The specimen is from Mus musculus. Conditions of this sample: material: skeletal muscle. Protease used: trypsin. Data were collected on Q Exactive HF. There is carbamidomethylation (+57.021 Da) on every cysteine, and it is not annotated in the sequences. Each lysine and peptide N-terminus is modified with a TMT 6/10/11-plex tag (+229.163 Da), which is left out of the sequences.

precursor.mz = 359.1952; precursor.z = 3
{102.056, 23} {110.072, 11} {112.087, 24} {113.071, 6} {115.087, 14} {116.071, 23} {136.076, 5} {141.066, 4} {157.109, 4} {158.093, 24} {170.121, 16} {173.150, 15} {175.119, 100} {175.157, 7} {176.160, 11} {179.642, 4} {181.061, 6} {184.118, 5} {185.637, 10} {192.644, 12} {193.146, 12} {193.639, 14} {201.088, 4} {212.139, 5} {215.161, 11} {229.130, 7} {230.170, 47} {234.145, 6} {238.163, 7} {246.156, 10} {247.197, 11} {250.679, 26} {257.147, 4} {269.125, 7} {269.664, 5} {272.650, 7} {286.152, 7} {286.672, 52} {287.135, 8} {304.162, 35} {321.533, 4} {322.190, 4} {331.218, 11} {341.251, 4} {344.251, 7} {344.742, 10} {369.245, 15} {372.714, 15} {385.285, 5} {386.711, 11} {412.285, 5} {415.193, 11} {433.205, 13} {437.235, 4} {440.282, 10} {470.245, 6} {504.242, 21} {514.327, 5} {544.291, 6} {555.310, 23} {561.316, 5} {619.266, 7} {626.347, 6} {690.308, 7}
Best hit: RADAEER
Posterior probability: 0.99
Other possibilities: none
Mods: only the fixed ones; Theoretical neutral mass: 1074.5621 Da; Precursor error: +1.6 ppm; Share of listed intensity explained: 55%; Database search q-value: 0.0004; Protein: OTU domain-containing protein 4 (Otud4, B2RRE7); Organism: Mus musculus; Neutral mass: 1074.564 Da; Stretches of unproven order: none
Peak labels:
{102.056, 23}[E immonium] {110.072, 11}[n/a] {112.087, 24}[R-17 immonium] {113.071, 6}[n/a] {115.087, 14}[n/a] {116.071, 23}[n/a] {136.076, 5}[n/a] {141.066, 4}[n/a] {157.109, 4}[y1-18] {158.093, 24}[y1-17] {170.121, 16}[n/a] {173.150, 15}[n/a] {175.119, 100}[y1] {175.157, 7}[n/a] {176.160, 11}[n/a] {179.642, 4}[n/a] {181.061, 6}[n/a] {184.118, 5}[n/a] {185.637, 10}[n/a] {192.644, 12}[n/a] {193.146, 12}[n/a] {193.639, 14}[b1(2+)] {201.088, 4}[internal-AE] {212.139, 5}[n/a] {215.161, 11}[n/a] {229.130, 7}[n/a] {230.170, 47}[cleaved tag] {234.145, 6}[n/a] {238.163, 7}[n/a] {246.156, 10}[n/a] {247.197, 11}[n/a] {250.679, 26}[n/a] {257.147, 4}[n/a] {269.125, 7}[n/a] {269.664, 5}[n/a] {272.650, 7}[n/a] {286.152, 7}[y2-18] {286.672, 52}[b3(2+)] {287.135, 8}[y2-17] {304.162, 35}[y2] {321.533, 4}[n/a] {322.190, 4}[b4(2+)] {331.218, 11}[n/a] {341.251, 4}[n/a] {344.251, 7}[n/a] {344.742, 10}[n/a] {369.245, 15}[n/a] {372.714, 15}[n/a] {385.285, 5}[n/a] {386.711, 11}[b5(2+)] {412.285, 5}[n/a] {415.193, 11}[y3-18] {433.205, 13}[y3] {437.235, 4}[n/a] {440.282, 10}[b2-17] {470.245, 6}[n/a] {504.242, 21}[y4] {514.327, 5}[n/a] {544.291, 6}[n/a] {555.310, 23}[b3-17] {561.316, 5}[n/a] {619.266, 7}[y5] {626.347, 6}[b4-17] {690.308, 7}[y6]